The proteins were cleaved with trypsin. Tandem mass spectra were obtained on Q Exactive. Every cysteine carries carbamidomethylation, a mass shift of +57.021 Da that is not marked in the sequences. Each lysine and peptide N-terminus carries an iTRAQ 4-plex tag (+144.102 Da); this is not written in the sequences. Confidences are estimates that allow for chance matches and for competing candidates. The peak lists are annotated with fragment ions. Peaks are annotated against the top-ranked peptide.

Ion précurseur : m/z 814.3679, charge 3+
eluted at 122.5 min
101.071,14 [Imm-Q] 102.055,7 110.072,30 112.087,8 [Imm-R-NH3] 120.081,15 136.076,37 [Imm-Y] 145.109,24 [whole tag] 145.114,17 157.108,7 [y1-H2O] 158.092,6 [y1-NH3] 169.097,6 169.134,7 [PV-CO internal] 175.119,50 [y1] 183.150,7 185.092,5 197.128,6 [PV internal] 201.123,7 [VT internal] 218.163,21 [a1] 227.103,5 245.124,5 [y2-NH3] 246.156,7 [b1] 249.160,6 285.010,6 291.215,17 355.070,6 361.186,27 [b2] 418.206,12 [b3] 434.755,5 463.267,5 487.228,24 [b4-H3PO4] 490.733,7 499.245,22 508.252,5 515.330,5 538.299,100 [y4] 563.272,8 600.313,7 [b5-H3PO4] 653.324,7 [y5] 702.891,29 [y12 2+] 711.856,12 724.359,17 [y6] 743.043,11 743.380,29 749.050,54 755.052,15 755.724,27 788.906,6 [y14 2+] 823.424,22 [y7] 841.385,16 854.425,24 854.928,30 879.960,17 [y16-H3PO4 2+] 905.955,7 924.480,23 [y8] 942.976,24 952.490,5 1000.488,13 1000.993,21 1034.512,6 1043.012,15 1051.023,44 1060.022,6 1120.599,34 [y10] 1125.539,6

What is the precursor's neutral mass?
Result 2440.082 Da; calc: (m/z − 1.00728) × 3.

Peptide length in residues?
20 amino acid residues.

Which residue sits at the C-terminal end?
Arginine, i.e. R.

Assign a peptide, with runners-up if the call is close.
* TDGS(ph)IS(ph)GDRQPVTVADYISR, 99%

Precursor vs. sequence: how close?
m/z calculated: 814.3671. Resulting error: +1.0 ppm.